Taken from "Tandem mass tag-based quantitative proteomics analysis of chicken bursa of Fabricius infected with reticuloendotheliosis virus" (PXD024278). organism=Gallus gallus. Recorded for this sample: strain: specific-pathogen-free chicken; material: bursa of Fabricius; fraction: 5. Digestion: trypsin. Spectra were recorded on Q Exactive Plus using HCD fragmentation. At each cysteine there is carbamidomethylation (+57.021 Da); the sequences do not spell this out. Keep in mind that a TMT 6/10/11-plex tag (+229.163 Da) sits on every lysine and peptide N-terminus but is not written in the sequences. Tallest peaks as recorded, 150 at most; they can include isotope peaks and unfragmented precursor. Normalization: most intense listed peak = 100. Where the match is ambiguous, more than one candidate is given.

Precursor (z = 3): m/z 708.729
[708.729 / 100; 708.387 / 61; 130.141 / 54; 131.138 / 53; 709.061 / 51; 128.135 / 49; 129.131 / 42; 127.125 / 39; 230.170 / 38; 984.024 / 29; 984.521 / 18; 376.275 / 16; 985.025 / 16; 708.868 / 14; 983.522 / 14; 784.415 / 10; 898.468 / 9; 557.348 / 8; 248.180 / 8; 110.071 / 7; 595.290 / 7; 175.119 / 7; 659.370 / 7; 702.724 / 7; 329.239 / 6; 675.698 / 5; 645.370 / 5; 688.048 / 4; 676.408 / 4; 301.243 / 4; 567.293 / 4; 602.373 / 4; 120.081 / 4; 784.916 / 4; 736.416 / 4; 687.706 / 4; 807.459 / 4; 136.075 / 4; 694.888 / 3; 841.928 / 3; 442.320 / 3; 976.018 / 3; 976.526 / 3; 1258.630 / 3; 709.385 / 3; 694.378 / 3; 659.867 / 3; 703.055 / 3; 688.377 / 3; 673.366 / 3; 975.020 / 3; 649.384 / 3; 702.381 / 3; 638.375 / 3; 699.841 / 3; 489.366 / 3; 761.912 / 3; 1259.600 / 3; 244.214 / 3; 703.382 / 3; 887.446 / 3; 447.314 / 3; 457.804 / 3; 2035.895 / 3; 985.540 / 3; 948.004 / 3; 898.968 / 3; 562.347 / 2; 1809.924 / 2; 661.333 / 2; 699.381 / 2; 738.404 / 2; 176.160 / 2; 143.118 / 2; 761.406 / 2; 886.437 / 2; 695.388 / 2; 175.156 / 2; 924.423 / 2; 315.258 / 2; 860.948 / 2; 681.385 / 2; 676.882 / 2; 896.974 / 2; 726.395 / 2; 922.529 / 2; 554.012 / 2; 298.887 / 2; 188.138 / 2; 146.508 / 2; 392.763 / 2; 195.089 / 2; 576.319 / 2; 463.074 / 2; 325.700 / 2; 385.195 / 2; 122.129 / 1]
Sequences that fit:
1. VIDKNCEASSWK 99%
Modifications: only the fixed ones
Formula: C85[13C]12H157N20[15N]3O27S
Matched intensity: 62%
Bond coverage: 9 of 11
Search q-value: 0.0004
Species: Gallus gallus
Precursor neutral mass: 2123.165 Da
Order taken from the database: N5-E7
Fragment matches:
| m/z | ion |
|---|---|
| 376.28 | y1 |
| 562.35 | y2 |
| 649.38 | y3 |
| 736.42 | y4 |
| 807.46 | y5 |
| 784.42 | y9 2+ |
| 841.93 | y10 2+ |
| 898.47 | y11 2+ |
| 329.24 | b1 |
| 442.32 | b2 |
| 557.35 | b3 |
| 457.80 | b4 2+ |
| 659.37 | b7 2+ |
| 694.89 | b8 2+ |
| 738.40 | b9 2+ |
| 301.24 | a1 |
| 702.72 | precursor-H2O 3+ |
| 708.73 | precursor 3+ |
| 230.17 | intact tag |
| 127.13 | tag reporter |
| 128.14 | tag reporter |
| 129.13 | tag reporter |
| 130.14 | tag reporter |
| 131.14 | tag reporter |
| 659.87 | b7 2+ M+1 |
| 695.39 | b8 2+ M+1 |
| 703.06 | precursor-H2O 3+ M+1 |
| 709.06 | precursor 3+ M+1 |
| 784.92 | y9 2+ M+1 |
| 898.97 | y11 2+ M+1 |